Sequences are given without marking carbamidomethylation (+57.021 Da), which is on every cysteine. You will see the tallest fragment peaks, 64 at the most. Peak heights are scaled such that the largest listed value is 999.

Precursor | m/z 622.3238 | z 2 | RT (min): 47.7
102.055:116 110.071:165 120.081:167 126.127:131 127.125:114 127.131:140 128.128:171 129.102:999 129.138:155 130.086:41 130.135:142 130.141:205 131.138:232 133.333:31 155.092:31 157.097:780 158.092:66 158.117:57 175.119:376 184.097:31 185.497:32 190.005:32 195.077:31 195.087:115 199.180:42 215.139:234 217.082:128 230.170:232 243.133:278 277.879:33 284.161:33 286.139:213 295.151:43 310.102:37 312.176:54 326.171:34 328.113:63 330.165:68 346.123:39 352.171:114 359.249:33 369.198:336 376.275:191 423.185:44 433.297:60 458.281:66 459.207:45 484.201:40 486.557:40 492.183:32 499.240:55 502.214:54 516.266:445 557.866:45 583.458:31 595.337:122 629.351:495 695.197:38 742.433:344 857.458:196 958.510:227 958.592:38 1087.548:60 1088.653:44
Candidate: [Carbamyl]-LETDILFGHR
Confidence: confident
Precursor mass error: -2.1 ppm; Share of listed intensity explained: 64%; Backbone bonds with an ion: 9 of 9; Residues whose order the peaks leave open: none
Marked peaks:
m/z 129.10: a1
m/z 157.10: b1
m/z 629.35: y5
m/z 516.27: y4
m/z 175.12: y1
m/z 742.43: y6
m/z 369.20: y3
m/z 958.51: y8
m/z 286.14: b2
m/z 857.46: y7
m/z 120.08: F immonium
m/z 110.07: H immonium
m/z 217.08: int. TD
m/z 102.06: E immonium
m/z 195.09: int. GH
m/z 352.17: y3-NH3
m/z 330.17: int. TDI
m/z 158.09: y1-NH3
m/z 328.11: int. ETD-H2O
m/z 1087.55: y9
m/z 499.24: y4-NH3
m/z 502.21: b4
m/z 312.18: y2
m/z 459.21: int. ETDI
m/z 295.15: y2-NH3
m/z 484.20: b4-H2O
m/z 346.12: int. ETD

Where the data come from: The sample comes from Homo sapiens. The sample: strain: U1810; material: lung cancer cell line cells; time: 32 h after transfection; method: TMT-10plex, HiRIEF, Q Exactive. The digestion used trypsin. Fragmented by HCD.